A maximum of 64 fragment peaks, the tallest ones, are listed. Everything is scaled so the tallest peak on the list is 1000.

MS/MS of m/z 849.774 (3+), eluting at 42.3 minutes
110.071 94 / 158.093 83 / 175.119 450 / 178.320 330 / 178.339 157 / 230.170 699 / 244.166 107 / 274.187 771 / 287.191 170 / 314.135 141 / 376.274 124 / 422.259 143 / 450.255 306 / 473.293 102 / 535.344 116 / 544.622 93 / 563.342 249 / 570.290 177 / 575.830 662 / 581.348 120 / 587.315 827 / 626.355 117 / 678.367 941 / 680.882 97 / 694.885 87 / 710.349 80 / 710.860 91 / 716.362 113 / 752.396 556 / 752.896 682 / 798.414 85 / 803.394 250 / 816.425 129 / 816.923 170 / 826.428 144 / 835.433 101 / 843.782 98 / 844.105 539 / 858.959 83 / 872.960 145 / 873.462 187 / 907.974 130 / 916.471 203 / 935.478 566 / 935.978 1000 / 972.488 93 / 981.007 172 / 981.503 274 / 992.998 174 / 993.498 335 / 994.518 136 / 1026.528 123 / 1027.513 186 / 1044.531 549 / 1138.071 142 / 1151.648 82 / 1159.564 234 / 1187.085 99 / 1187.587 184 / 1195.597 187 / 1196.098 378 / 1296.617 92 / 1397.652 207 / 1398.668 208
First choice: (tmt)-GYLN(deam)K(tmt)DTHDQLSEPSEVR (confidence 0.99)
Elemental formula: C104[13C]8H177N27[15N]2O38 | Matched intensity: 83% | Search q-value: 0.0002 | Taxon: Homo sapiens | Measured neutral mass: 2546.300 Da | Residues whose order the peaks leave open: K5-D6, P14-E16
Marked peaks: 110.071 imm. H | 158.093 y1-NH3 | 175.119 y1 | 230.170 whole tag | 274.187 y2 | 287.191 b1 | 314.135 int(SEP) | 422.259 a2 | 450.255 b2 | 473.293 int(N(deam)K(tmt)) | 535.344 a3 | 563.342 b3 | 570.290 y5-NH3 | 575.830 b6^2 | 587.315 y5 | 626.355 b7^2 | 678.367 b4 | 694.885 b8^2 | 716.362 y6 | 752.396 b9^2 | 752.896 b9^2+i | 803.394 y7 | 816.425 b10^2 | 816.923 b10^2+i | 843.782 prec-H2O^3 | 844.105 prec-NH3^3 | 872.960 b11^2 | 873.462 b11^2+i | 907.974 b12-NH3^2 | 916.471 y8 | 935.478 y14^2 | 935.978 y14^2+i | 972.488 b13-NH3^2 | 981.007 b13^2 | 981.503 b13^2+i | 992.998 y15^2 | 993.498 y15^2+i | 1026.528 y9-H2O | 1027.513 y9-NH3 | 1044.531 y9 | 1159.564 y10 | 1187.085 b17^2 | 1187.587 b17^2+i | 1296.617 y11 | 1397.652 y12

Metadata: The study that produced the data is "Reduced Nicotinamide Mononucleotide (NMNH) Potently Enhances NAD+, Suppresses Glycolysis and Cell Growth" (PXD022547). This one is from Homo sapiens. Sample conditions: material: cultured cells. Proteolysis: trypsin. The fragmentation method was HCD, and the measurements were made on Orbitrap Fusion Lumos.